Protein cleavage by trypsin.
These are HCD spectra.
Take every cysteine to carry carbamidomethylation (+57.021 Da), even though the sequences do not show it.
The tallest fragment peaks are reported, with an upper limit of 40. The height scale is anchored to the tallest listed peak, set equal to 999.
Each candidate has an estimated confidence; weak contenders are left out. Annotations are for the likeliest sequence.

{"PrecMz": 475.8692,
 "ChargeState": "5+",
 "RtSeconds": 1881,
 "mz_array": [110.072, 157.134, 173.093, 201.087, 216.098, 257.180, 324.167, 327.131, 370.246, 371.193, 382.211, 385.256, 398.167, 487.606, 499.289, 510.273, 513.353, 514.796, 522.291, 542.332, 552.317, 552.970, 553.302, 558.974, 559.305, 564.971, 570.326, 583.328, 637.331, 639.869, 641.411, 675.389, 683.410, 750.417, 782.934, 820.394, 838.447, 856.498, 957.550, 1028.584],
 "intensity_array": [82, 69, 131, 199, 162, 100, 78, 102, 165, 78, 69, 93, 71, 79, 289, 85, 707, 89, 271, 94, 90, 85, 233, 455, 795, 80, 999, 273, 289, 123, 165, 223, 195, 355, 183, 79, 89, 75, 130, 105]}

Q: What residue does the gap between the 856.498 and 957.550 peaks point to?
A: The separation is 101.052, consistent with threonine (T) at residue mass 101.048.

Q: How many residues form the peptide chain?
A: Peptide length = 22 residues.

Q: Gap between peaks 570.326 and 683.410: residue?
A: Gap: 113.084 | Match: leucine or isoleucine (L/I) | Residue mass: 113.084

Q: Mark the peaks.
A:
mz,ion
513.353,y4
257.180,y4++
641.411,y5
856.498,y7
957.550,y8
1028.584,y9
514.796,y9++
583.328,y10++
639.869,y11++
675.389,y12++
782.934,y14++
522.291,y14+++
370.246,b4
499.289,b5
570.326,b6
683.410,b7
838.447,y15-NH3++
552.317,b6-H2O
553.302,b6-NH3
542.332,a6
173.093,internal-AT
201.087,internal-EA
216.098,internal-QS
371.193,internal-AAVE
110.072,imm H

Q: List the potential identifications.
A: KAAVEALQSQALHATSQQPLRK (0.99)

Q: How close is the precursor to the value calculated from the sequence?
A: A theoretical m/z of 475.8689 puts the error at +0.6 ppm.

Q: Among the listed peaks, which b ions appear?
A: b4, b5, b6 and b7.